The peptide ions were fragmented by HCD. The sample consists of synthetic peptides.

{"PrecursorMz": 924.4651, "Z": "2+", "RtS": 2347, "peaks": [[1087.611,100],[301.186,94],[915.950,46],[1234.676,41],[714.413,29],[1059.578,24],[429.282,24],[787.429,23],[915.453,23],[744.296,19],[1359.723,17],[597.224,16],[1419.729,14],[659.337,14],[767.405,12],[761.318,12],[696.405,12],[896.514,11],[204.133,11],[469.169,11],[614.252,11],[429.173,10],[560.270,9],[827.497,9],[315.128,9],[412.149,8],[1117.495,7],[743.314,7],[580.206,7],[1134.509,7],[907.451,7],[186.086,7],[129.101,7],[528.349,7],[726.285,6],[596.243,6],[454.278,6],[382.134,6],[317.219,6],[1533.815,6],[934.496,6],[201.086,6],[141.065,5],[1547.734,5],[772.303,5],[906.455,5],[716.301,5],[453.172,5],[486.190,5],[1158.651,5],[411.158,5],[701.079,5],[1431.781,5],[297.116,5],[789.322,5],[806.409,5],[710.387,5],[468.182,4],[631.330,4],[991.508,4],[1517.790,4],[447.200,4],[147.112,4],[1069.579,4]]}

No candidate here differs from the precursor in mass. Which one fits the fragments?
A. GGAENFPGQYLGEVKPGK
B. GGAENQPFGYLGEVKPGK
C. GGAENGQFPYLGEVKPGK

C. b and y ion matches: 15 for A, 15 for B and 20 for C.

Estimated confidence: confident
What each peak is: 147.112 y1; 204.133 y2; 301.186 y3; 429.282 y4; 528.349 y5; 714.413 y7; 827.497 y8; 1087.611 y10; 1234.676 y11; 710.387 y13^2; 1533.815 y14; 767.405 y14^2; 186.086 b3; 315.128 b4; 429.173 b5; 486.190 b6; 614.252 b7; 761.318 b8; 1134.509 b11; 1547.734 b15; 129.101 y1-H2O; 696.405 y7-H2O; 297.116 b4-H2O; 411.158 b5-H2O; 412.149 b5-NH3; 468.182 b6-H2O; 469.169 b6-NH3; 596.243 b7-H2O; 597.224 b7-NH3; 743.314 b8-H2O; 744.296 b8-NH3; 1117.495 b11-NH3; 915.453 precursor-H2O^2; 915.950 precursor-NH3^2; 201.086 AE internal; 447.200 NGQF internal; 560.270 PYLGE internal; 659.337 PYLGEV internal